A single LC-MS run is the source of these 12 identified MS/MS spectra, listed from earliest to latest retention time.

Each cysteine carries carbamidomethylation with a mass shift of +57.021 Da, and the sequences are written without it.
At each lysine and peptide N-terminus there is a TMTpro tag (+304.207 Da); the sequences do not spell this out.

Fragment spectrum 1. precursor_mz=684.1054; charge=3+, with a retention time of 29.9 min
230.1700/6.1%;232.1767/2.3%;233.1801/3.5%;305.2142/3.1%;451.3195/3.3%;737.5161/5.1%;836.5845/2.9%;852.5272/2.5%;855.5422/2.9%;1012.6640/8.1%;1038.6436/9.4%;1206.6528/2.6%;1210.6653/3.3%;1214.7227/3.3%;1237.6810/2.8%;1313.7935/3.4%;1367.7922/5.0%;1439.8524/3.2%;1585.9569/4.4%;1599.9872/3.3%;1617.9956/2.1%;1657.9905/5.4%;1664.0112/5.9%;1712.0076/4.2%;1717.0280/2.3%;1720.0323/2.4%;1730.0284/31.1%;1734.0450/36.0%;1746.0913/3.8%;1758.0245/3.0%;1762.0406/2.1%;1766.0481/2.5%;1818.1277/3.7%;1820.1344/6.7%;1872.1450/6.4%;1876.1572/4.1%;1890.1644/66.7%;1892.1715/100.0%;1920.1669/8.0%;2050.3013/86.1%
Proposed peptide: KVSDKEK
Chance of being right: 0.90
Fragment ions:
  2050.3013 precursor+
  1038.6436 b4+
  1012.6640 y3+
  737.5161 b1+
  1313.7935 y6+
  1214.7227 y5+
  1599.9872 b6+
  451.3195 y1+
  305.2142 tag ion
  836.5845 b2+

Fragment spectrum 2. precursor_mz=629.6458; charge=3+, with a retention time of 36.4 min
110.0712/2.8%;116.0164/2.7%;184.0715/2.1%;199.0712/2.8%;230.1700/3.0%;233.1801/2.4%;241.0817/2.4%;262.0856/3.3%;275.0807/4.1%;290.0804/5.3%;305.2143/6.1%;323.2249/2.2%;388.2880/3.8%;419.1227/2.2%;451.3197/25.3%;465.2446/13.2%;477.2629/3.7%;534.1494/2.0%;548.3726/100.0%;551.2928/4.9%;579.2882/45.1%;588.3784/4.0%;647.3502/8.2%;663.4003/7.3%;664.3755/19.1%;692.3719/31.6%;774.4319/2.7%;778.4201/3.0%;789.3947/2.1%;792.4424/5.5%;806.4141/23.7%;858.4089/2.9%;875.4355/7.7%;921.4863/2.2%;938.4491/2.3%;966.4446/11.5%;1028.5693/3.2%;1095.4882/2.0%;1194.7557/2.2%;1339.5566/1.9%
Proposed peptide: CNINCEEDPK
Chance of being right: 0.99
Fragment ions:
  548.3726 y2+
  579.2882 b2+
  692.3719 b3+
  451.3197 y1+
  806.4141 b4+
  664.3755 a3+
  465.2446 b1+
  966.4446 b5+
  663.4003 y3+
  305.2143 tag ion
  792.4424 y4+
  290.0804 internal CE
  551.2928 a2+
  275.0807 internal NC
  262.0856 internal CE-CO
  778.4201 a4+
  774.4319 y4-H2O+
  938.4491 a5+
  419.1227 internal CEE
  921.4863 y5+
  789.3947 b4-NH3+
  534.1494 internal CEED
  1095.4882 b6+
  1339.5566 b8+

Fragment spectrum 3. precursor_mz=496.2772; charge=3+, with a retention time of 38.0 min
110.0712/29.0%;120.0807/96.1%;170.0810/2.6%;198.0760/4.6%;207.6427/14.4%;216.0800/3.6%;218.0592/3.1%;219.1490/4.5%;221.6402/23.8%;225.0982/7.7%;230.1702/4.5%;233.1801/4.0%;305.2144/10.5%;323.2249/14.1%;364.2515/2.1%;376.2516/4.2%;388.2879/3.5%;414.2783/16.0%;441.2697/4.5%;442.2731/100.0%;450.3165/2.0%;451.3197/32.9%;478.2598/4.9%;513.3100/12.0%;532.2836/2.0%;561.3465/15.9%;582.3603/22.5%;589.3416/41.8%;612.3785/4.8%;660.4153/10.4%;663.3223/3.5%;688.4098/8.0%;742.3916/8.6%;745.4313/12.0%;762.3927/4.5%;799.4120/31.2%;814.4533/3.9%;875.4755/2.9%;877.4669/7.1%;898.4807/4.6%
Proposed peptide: HFVGCMK
Chance of being right: 0.99
Fragment ions:
  442.2731 b1+
  120.0807 immonium F
  589.3416 b2+
  451.3197 y1+
  799.4120 y4+
  110.0712 immonium H
  221.6402 b1++
  582.3603 y2+
  414.2783 a1+
  561.3465 a2+
  745.4313 b4+
  305.2144 tag ion
  660.4153 a3+
  742.3916 y3+
  688.4098 b3+
  898.4807 y5+
  218.0592 internal GC

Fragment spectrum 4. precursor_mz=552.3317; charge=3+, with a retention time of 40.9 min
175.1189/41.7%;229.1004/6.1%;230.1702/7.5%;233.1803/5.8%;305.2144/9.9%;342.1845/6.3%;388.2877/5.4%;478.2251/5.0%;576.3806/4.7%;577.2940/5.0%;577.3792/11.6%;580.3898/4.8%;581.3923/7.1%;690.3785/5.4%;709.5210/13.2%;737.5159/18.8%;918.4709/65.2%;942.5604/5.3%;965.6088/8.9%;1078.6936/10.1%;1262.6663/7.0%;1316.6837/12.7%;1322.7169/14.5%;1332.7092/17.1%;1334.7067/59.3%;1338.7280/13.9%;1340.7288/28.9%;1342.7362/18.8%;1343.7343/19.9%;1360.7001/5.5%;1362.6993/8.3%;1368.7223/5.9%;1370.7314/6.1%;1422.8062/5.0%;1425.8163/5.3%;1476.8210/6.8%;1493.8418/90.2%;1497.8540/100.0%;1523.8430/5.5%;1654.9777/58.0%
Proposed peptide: KPMIVTSDR
Chance of being right: 0.99
Fragment ions:
  918.4709 y8+
  1654.9777 precursor+
  175.1189 y1+
  737.5159 b1+
  709.5210 a1+
  1078.6936 b4+
  305.2144 tag ion
  965.6088 b3+
  342.1845 internal PMI
  690.3785 y6+
  577.2940 y5+
  478.2251 y4+

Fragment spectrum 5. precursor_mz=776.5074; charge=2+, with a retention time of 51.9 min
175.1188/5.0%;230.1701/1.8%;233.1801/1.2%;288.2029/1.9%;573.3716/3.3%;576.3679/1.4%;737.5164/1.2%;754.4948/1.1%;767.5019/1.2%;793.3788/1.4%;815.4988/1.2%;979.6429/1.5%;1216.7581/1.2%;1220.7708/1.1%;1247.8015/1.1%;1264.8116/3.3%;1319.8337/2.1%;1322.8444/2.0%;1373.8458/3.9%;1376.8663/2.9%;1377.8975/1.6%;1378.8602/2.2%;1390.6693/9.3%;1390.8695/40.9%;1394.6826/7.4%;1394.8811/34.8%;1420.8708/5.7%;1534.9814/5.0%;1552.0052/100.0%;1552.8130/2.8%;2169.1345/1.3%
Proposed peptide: KLEATLIR
Chance of being right: 0.90
Fragment ions:
  1552.0052 precursor+
  175.1188 y1+
  1264.8116 b6+
  573.3716 y5+
  288.2029 y2+
  1377.8975 b7+
  979.6429 b3+
  576.3679 b5++
  815.4988 y7+
  737.5164 b1+
  767.5019 precursor-H2O++

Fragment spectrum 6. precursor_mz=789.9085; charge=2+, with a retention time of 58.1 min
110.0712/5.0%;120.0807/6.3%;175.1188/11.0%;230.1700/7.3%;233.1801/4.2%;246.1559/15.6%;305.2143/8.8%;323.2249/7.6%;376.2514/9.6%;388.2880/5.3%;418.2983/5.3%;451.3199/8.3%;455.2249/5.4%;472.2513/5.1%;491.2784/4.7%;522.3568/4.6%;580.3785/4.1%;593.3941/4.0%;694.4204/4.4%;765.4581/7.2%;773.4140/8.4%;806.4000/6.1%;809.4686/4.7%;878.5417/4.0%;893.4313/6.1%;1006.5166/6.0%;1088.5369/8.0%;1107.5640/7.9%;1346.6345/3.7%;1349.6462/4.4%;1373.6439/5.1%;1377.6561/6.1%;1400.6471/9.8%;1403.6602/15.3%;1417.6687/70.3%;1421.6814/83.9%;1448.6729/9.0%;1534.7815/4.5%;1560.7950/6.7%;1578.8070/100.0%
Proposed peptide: GEWESLTPEAR
Chance of being right: 0.99
Fragment ions:
  1578.8070 precursor+
  246.1559 y2+
  175.1188 y1+
  305.2143 tag ion
  773.4140 y7+
  1088.5369 y9+
  1107.5640 b7+
  893.4313 b5+
  806.4000 b4+
  1006.5166 b6+
  455.2249 y4-NH3+
  472.2513 y4+
  491.2784 b2+

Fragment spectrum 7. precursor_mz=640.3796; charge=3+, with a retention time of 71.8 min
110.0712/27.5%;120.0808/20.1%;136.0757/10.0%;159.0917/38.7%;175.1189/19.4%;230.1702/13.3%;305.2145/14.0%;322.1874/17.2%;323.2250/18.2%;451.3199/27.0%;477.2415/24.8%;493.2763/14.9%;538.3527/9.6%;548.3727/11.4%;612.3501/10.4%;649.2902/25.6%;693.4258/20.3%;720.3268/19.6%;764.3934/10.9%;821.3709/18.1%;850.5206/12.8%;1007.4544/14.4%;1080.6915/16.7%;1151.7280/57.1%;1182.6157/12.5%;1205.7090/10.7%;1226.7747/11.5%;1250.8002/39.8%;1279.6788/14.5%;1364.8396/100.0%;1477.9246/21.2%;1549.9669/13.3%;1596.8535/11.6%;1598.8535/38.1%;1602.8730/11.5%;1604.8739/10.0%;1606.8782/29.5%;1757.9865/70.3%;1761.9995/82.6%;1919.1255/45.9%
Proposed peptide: KIFTQLEEFR
Chance of being right: 0.90
Fragment ions:
  1919.1255 precursor+
  120.0808 immonium F
  175.1189 y1+
  322.1874 y2+
  1080.6915 b4-H2O+
  305.2145 tag ion
  1182.6157 y9+
  1226.7747 b5+

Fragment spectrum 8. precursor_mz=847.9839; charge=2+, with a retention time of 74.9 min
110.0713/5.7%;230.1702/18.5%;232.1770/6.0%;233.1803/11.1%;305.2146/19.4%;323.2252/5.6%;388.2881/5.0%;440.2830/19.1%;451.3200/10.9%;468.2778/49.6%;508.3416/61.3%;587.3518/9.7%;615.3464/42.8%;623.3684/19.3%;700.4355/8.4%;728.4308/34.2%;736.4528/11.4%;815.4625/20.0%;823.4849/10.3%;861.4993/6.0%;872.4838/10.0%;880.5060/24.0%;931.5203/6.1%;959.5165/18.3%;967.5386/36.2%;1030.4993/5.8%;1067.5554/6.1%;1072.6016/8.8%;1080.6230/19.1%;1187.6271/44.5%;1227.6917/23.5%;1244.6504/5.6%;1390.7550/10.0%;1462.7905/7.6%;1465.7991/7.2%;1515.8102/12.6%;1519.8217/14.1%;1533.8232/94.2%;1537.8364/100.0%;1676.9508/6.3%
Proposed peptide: YFLSGSLDGK
Chance of being right: 0.99
Fragment ions:
  508.3416 y2+
  468.2778 b1+
  1187.6271 b8+
  615.3464 b2+
  967.5386 y7+
  728.4308 b3+
  880.5060 y6+
  1227.6917 y9+
  815.4625 b4+
  305.2146 tag ion
  623.3684 y3+
  1080.6230 y8+
  440.2830 a1+
  959.5165 b6+
  736.4528 y4+
  451.3200 y1+
  823.4849 y5+
  872.4838 b5+
  587.3518 a2+
  1072.6016 b7+
  700.4355 a3+
  931.5203 a6+
  1244.6504 b9+

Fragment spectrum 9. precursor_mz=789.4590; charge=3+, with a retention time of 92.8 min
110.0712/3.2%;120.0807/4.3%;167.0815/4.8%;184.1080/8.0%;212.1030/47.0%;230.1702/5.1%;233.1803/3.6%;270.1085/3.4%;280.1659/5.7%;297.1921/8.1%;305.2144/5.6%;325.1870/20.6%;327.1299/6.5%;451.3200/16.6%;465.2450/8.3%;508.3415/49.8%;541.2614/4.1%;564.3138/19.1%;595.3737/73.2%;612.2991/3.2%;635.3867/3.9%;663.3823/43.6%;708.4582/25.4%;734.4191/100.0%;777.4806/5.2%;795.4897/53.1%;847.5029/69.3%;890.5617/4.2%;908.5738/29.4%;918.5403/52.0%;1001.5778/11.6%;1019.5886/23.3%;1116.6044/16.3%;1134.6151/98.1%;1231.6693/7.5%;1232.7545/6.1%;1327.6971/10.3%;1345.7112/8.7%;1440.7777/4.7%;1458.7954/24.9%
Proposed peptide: CVVALATDPNILSLSGK
Chance of being right: 0.99
Fragment ions:
  734.4191 b4+
  1134.6151 b8+
  595.3737 y3+
  847.5029 b5+
  795.4897 y5+
  918.5403 b6+
  508.3415 y2+
  212.1030 internal PN
  663.3823 b3+
  908.5738 y6+
  708.4582 y4+
  1458.7954 b11+
  1019.5886 b7+
  325.1870 internal PNI
  564.3138 b2+
  451.3200 y1+
  1116.6044 b8-H2O+
  1001.5778 b7-H2O+
  1327.6971 b10-H2O+
  1345.7112 b10+
  465.2450 b1+
  184.1080 internal PN-CO
  1231.6693 b9+
  327.1299 internal DPN
  1232.7545 y9+
  305.2144 tag ion
  777.4806 y5-H2O+
  1440.7777 b11-H2O+
  890.5617 y6-H2O+
  635.3867 a3+

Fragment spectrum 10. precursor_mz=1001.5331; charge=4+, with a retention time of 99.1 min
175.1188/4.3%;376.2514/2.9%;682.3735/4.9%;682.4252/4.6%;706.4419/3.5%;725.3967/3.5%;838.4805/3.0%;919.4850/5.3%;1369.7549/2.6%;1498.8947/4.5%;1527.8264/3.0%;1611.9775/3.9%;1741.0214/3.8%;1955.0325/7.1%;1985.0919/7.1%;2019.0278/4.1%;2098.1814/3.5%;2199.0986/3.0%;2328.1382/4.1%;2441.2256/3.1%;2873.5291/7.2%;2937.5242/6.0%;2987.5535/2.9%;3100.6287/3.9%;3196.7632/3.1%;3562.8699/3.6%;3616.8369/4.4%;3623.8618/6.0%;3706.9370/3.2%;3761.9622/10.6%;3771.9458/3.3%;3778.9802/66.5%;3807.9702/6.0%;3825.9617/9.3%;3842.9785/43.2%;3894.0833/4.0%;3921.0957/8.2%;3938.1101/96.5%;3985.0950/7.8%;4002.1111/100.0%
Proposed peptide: AFAMIIDKLEEDINSSM[Oxidation]TNSTAASRPPVTLR
Chance of being right: 0.90
Fragment ions:
  2873.5291 y24-CH4SO+
  1985.0919 b12+
  1955.0325 y19-CH4SO+
  2937.5242 y24+
  682.4252 y6+
  1498.8947 b8+
  175.1188 y1+
  2019.0278 y19+
  2328.1382 y22-CH4SO+
  1611.9775 b9+
  1741.0214 b10+
  725.3967 b4+
  2098.1814 b13+
  2441.2256 y23-CH4SO+
  838.4805 b5+
  2199.0986 y21-CH4SO+
  376.2514 b1+
  1369.7549 y13+

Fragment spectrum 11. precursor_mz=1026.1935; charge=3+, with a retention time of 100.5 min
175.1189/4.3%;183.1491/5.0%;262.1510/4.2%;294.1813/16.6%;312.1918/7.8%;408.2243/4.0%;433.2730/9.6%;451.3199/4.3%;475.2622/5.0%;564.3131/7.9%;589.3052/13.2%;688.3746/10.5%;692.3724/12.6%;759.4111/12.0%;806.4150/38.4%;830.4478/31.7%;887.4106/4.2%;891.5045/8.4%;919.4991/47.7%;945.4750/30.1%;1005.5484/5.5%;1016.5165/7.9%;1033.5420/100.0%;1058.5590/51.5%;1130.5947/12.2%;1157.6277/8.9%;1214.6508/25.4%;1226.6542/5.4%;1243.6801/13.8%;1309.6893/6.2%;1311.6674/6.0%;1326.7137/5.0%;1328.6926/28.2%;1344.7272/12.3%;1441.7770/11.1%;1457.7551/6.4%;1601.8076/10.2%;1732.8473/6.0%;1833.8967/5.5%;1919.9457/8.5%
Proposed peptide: QMQNINPLTMCLNGVIDAAVNGGVSR
Chance of being right: 0.99
Fragment ions:
  1033.5420 b6+
  1058.5590 y11+
  919.4991 b5+
  806.4150 b4+
  830.4478 y9+
  945.4750 y10+
  1328.6926 y14+
  1214.6508 y13+
  294.1813 internal PLT-H2O
  1243.6801 b8+
  589.3052 y6+
  692.3724 b3+
  1344.7272 b9+
  1130.5947 b7+
  759.4111 y8+
  1441.7770 y15+
  688.3746 y7+
  1601.8076 y16+
  433.2730 b1+
  1157.6277 y12+
  1919.9457 b14+
  891.5045 a5+
  1016.5165 b6-NH3+
  564.3131 b2+
  312.1918 internal PLT
  1457.7551 b10-H2O+
  1311.6674 y14-NH3+
  1732.8473 y17+
  1833.8967 y18+
  1005.5484 a6+
  1226.6542 b8-NH3+
  1326.7137 b9-H2O+
  475.2622 y5+
  175.1189 y1+
  262.1510 y2+

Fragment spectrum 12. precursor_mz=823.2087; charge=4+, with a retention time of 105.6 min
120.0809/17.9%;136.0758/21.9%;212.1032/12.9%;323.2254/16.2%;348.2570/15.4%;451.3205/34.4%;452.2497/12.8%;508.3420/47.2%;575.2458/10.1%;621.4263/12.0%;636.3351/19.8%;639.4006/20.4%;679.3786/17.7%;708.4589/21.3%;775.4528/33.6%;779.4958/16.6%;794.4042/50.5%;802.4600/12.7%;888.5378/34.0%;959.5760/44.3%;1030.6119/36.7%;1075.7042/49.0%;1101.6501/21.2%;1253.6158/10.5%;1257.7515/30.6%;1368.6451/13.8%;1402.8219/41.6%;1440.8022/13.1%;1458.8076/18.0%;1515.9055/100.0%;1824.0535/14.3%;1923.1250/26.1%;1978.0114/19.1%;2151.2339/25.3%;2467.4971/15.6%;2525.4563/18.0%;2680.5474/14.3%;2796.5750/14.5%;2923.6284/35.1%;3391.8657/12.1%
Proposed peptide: LDEILAAAQQTISASESPGPGGLASLGK
Chance of being right: 0.90
Fragment ions:
  508.3420 y2+
  959.5760 b6+
  1030.6119 b7+
  451.3205 y1+
  888.5378 b5+
  775.4528 b4+
  1257.7515 y11+
  708.4589 y4+
  1101.6501 b8+
  1458.8076 b11+
  779.4958 y5+
  1440.8022 b11-H2O+
  212.1032 internal GPG
  621.4263 y3+

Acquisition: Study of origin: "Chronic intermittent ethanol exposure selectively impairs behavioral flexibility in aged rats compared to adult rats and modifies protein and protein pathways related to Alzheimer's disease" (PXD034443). Sample origin: Rattus norvegicus. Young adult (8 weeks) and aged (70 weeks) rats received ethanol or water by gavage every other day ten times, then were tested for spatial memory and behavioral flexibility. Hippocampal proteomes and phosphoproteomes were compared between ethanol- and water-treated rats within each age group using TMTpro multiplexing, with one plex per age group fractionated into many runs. The digestion used trypsin. Tandem mass spectra were obtained on Q Exactive HF.